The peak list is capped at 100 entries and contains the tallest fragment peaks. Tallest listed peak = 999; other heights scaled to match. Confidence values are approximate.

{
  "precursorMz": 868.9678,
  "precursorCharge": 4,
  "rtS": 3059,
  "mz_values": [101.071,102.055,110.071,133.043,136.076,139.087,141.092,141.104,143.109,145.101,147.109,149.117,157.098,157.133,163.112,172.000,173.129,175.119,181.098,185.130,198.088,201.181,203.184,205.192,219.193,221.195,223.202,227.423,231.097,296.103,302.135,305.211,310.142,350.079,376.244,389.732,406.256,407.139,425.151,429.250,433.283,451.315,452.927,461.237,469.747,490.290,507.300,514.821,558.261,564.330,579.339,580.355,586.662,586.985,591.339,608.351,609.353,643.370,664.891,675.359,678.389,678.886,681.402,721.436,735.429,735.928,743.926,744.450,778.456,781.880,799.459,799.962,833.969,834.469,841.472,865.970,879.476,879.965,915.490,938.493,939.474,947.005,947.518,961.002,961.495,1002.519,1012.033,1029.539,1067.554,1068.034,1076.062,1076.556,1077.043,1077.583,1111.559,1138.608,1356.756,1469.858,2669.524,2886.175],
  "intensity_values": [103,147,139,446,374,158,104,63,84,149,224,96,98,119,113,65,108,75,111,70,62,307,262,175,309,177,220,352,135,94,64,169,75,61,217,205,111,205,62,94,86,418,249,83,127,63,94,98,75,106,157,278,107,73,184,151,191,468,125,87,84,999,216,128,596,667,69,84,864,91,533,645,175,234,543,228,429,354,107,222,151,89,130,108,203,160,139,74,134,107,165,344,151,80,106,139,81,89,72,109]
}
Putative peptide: (+304.21)-AGK(+304.21)YEQAIQC(+57.02)YTEAISLC(+57.02)PTEK(+304.21)
Reliability: probable, 90%
Modified residues: an iTRAQ 8-plex tag on the N-terminus, an iTRAQ 8-plex tag on K3, carbamidomethylation on C10, carbamidomethylation on C18 and an iTRAQ 8-plex tag on K22
Formula: C131[13C]21H246N37[15N]3O47S2
Backbone bonds with an ion: 18 of 21
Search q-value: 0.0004
Precursor neutral mass: 3471.842 Da
Stretches of unproven order: G2-K3, T12-E13, S16-L17
Fragment matches: 101.071 = imm. Q, 102.055 = imm. E, 133.043 = imm. C(cam), 136.076 = imm. Y, 302.135 = internal TEA, 305.211 = tag ion, 376.244 = b1, 389.732 = y4 2+, 433.283 = b3 2+, 451.315 = y1, 461.237 = y5-NH3 2+, 469.747 = y5 2+, 514.821 = b4 2+, 579.339 = b5 2+, 580.355 = y2, 643.370 = b6 2+, 678.886 = b7 2+, 681.402 = y3, 735.429 = b8 2+, 735.928 = b8 2+ isotope, 778.456 = y4, 799.459 = b9 2+, 799.962 = b9 2+ isotope, 879.476 = b10 2+, 938.493 = y5, 961.002 = b11 2+, 961.495 = b11 2+ isotope, 1002.519 = b12-H2O 2+, 1067.554 = b13-NH3 2+, 1076.062 = b13 2+, 1076.556 = b13 2+ isotope, 1111.559 = b14 2+, 1138.608 = y7, 1356.756 = b7, 1469.858 = b8

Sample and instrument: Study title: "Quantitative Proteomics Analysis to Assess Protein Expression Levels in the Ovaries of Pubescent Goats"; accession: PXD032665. The sample derives from Capra hircus. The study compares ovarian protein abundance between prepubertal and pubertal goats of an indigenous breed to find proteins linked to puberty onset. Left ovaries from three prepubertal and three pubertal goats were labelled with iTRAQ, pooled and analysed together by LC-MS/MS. Sample details: strain: Anhui white goat; material: ovary; itraq mix: prepubertal and pubertal ovaries. Proteins were proteolysed with trypsin. These spectra were measured on Q Exactive HF.